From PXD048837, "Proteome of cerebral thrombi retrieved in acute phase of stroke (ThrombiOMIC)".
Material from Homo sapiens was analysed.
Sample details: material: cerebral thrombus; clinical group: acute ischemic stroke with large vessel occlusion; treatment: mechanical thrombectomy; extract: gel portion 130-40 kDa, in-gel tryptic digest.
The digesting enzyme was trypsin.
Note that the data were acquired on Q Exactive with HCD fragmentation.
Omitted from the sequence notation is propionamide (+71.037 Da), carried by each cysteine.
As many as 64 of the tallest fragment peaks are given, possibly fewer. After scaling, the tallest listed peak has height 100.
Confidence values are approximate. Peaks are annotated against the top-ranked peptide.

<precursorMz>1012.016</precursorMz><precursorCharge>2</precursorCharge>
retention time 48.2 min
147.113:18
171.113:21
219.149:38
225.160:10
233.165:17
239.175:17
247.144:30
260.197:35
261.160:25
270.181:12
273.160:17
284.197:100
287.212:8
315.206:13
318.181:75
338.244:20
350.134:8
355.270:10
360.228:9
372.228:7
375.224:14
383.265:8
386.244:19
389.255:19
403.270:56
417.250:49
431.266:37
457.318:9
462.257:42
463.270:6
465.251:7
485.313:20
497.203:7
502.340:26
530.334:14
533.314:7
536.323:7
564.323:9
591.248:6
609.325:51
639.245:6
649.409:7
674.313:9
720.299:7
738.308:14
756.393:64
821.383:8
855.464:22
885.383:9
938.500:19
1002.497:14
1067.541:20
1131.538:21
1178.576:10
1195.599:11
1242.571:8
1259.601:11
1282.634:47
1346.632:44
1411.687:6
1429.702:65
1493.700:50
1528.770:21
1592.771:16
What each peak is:
- y1, 147.11
- b2, 171.11
- int. FV-CO, 219.15
- int. LF-CO, 233.17
- int. FV, 247.14
- y2, 260.20
- int. LF, 261.16
- b3, 284.20
- int. GLF, 318.18
- int. FSD, 350.13
- int. LFV, 360.23
- y3, 375.22
- a4, 403.27
- int. GLFV, 417.25
- b4, 431.27
- y4, 462.26
- int. FFSD, 497.20
- a5, 502.34
- b5, 530.33
- y5, 609.33
- y6, 756.39
- y7, 855.46
- y8-CH4SO, 938.50
- y8, 1002.50
- y9-CH4SO, 1067.54
- y9, 1131.54
- y10-CH4SO, 1195.60
- y10-NH3, 1242.57
- y10, 1259.60
- y11-CH4SO, 1282.63
- y11, 1346.63
- y12-CH4SO, 1429.70
- y12, 1493.70
- y13-CH4SO, 1528.77
- y13, 1592.77
Top hit: LGLFVFSQEM[Oxidation]VFFSDLK
Estimated confidence: very high
Formula: C97H143N19O26S | Theoretical neutral mass: 2022.0172 Da | Intensity explained: 78% | Backbone bonds with an ion: 15 of 16 | Organism: Homo sapiens | Observed mass: 2022.017 Da